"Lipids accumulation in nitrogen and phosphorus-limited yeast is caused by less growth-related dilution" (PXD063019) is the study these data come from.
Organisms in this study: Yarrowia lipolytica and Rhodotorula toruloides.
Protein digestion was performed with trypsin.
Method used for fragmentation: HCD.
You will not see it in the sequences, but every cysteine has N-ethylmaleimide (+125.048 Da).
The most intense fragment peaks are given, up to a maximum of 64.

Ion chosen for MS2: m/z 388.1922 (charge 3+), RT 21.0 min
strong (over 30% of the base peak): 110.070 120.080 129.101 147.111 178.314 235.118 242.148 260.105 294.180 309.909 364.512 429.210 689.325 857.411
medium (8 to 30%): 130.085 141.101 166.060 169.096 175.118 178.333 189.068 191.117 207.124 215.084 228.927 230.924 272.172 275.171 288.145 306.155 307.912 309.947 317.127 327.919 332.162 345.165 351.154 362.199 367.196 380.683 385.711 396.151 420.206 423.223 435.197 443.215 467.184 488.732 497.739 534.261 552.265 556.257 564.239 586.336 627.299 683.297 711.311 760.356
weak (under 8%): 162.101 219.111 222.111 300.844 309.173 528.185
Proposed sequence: APHPAHEEFK
Confidence in the match: secure, 99%
Close rivals: none in contention
PTMs: none | Formula: C53H75N15O15 | Monoisotopic mass: 1161.5567 Da | Explained intensity: 63% | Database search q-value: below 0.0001 | Neutral mass: 1161.555 Da | Termini: one end was not made by the enzyme | Residues whose order the peaks leave open: none
Peak labels: 110.07 (Imm-H); 120.08 (Imm-F); 129.10 (y1-H2O); 130.09 (y1-NH3); 141.10 (a2); 147.11 (y1); 169.10 (b2); 207.12 (internal-PH-CO); 235.12 (internal-PH); 288.15 (b3-H2O); 294.18 (y2); 306.16 (b3); 332.16 (y8³⁺); 345.17 (y5²⁺); 364.51 (y9³⁺); 380.68 (y6²⁺); 396.15 (internal-HEE); 420.21 (y7-H2O²⁺); 423.22 (y3); 429.21 (y7²⁺); 435.20 (b8²⁺); 443.22 (internal-HPAH); 467.18 (internal-AHEE); 488.73 (y8-H2O²⁺); 497.74 (y8²⁺); 552.27 (y4); 564.24 (internal-PAHEE); 689.33 (y5); 711.31 (internal-PAHEEF); 760.36 (y6); 857.41 (y7)